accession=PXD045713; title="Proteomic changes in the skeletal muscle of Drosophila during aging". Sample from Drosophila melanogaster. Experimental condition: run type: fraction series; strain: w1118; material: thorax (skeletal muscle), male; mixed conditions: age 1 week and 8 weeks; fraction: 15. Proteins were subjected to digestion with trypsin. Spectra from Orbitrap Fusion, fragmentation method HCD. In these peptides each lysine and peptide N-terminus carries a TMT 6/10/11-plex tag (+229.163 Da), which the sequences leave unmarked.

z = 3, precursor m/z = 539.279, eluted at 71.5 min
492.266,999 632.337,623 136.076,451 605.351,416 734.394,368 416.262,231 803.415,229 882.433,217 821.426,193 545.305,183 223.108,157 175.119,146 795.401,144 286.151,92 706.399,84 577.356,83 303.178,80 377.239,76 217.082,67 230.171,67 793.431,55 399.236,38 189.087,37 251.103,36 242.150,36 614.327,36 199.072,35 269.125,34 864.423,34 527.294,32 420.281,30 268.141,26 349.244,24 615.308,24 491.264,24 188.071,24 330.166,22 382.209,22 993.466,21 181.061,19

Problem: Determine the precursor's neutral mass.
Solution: The neutral mass is 1614.815 Da, from (m/z − 1.00728) × 3.

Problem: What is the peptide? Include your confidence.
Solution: FDIESYSELQR
ID confidence: high, 99%

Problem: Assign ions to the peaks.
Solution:
136.076 → imm(Y)
175.119 → y1
189.087 → int ES-CO
199.072 → int ES-H2O
217.082 → int ES
223.108 → int SY-CO
230.171 → cleaved tag
242.150 → int LQ
251.103 → int SY
286.151 → y2-NH3
303.178 → y2
330.166 → int IES
349.244 → a1
377.239 → b1
399.236 → y3-NH3
416.262 → y3
492.266 → b2
527.294 → y4-H2O
545.305 → y4
577.356 → a3
605.351 → b3
614.327 → y5-H2O
615.308 → y5-NH3
632.337 → y5
706.399 → a4
734.394 → b4
793.431 → a5
795.401 → y6
803.415 → b5-H2O
821.426 → b5
864.423 → y7-H2O
882.433 → y7
993.466 → y8-H2O

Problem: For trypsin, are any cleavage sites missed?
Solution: Zero.

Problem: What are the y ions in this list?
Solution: y1, y2, y3, y4, y5, y6 and y7.

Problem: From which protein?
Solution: Esterase-6 (Est-6, P08171), residues 401 to 411; the same sequence is also encoded elsewhere (other genes: 1).

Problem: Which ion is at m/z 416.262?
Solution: Peak at m/z 416.262, assigned y3: the last 3 residues (LQR), charge 1+.